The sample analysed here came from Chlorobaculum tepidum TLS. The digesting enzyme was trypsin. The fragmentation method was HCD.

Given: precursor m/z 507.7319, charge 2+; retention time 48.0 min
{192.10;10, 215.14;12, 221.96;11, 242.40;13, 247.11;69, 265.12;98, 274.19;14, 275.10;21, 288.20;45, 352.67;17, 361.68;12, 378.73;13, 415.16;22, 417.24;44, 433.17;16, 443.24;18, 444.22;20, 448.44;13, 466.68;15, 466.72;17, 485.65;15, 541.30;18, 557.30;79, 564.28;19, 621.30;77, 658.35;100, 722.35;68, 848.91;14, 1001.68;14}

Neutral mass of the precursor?
M = (m/z − 1.00728) × 2 = 1013.449 Da.

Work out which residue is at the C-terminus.
It is arginine (R).

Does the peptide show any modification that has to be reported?
Yes. What should be reported: oxidation on M5.

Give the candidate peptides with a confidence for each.
EYTGM[+15.9949]EIR
Match confidence: 0.99

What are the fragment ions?
658.35 (y6-64), 265.12 (a2), 557.30 (y5-64), 621.30 (y5), 722.35 (y6), 288.20 (y2), 417.24 (y3), 275.10 (b2-18), 564.28 (y4), 352.67 (y6-18^2), 433.17 (b4-18), 361.68 (y6^2)

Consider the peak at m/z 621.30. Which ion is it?
m/z: 621.30 | Ion: y5 | Description: the last 5 residues (GMEIR), charge 1+

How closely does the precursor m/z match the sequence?
That is an error of +0.4 ppm, since the calculated m/z is 507.7317.